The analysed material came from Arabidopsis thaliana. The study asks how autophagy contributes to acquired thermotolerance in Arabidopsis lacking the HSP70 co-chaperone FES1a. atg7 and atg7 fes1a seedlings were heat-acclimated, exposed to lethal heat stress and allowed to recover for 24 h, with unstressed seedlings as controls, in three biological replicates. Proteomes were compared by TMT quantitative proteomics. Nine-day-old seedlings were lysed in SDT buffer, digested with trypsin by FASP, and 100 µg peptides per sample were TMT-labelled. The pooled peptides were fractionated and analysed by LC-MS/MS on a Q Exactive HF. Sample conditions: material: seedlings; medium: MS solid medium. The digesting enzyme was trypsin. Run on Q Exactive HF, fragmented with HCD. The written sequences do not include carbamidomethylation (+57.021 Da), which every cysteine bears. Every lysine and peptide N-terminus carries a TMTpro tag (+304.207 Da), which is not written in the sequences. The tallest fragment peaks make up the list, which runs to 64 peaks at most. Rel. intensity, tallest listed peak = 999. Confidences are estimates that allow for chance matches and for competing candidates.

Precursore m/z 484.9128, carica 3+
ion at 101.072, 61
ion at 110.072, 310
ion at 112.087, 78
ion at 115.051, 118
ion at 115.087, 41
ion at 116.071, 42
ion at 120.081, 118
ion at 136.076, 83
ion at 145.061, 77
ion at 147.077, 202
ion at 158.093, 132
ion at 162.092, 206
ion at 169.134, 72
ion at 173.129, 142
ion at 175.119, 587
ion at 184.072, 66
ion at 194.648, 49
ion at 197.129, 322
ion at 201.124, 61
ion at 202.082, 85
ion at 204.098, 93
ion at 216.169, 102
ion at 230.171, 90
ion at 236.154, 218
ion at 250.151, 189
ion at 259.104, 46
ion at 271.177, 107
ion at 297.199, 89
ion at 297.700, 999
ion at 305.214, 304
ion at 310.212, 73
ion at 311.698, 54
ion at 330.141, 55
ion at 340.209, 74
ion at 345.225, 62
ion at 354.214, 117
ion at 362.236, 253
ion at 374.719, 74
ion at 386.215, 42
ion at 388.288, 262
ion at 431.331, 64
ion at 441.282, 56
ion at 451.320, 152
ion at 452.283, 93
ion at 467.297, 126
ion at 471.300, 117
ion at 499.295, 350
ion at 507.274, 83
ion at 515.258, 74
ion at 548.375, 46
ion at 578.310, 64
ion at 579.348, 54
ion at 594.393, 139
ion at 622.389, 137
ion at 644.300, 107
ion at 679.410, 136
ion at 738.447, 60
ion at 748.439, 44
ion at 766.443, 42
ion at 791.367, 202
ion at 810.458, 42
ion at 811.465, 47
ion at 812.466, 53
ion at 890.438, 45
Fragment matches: no ion series assigned
Best match: none found
Neutral mass: 1451.717 Da